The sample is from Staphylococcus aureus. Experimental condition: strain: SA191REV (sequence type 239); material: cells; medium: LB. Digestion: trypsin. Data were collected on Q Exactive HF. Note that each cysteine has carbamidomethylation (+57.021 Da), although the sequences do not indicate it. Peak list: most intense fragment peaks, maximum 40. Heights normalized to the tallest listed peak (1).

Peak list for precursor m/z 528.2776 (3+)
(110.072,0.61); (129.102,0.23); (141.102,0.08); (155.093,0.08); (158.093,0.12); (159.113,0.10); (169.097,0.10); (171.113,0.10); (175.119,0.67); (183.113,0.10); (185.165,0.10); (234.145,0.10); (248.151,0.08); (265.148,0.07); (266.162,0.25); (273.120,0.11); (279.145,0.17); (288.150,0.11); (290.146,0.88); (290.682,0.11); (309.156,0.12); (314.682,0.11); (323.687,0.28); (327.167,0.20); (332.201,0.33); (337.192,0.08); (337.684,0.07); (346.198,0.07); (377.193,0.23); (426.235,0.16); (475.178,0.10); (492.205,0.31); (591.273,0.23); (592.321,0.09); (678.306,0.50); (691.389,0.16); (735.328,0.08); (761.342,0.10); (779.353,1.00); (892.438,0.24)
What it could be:
#1 HKPTQVITSVSDDR (secure, 99%)
PTMs: none | Calculated mass: 1581.8111 Da | Mass error: -0.1 ppm | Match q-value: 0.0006 | Peptide ends: one end was not made by the enzyme | Order not shown by the fragments: H1-K2, P3-Q5, S11-D12
Interpreted peaks:
| m/z | ion |
|---|---|
| 175.119 | y1 +R |
| 290.146 | y2 +D |
| 492.205 | y4 +SD |
| 591.273 | y5 +V |
| 678.306 | y6 +S |
| 779.353 | y7 +T |
| 892.438 | y8 +I |
| 266.162 | b2 +HK |
| 592.321 | b5 +PTQ |
| 691.389 | b6 +V |
| 346.198 | b6++ |
| 158.093 | y1-NH3 |
| 273.120 | y2-NH3 |
| 475.178 | y4-NH3 |
| 761.342 | y7-H2O |
| 248.151 | b2-H2O |
| 288.150 | b5-NH3++ |
| 337.192 | b6-H2O++ |
| 337.684 | b6-NH3++ |
| 309.156 | internal PTQ-H2O |
| 327.167 | internal PTQ |
| 426.235 | internal PTQV |
| 110.072 | immonium H |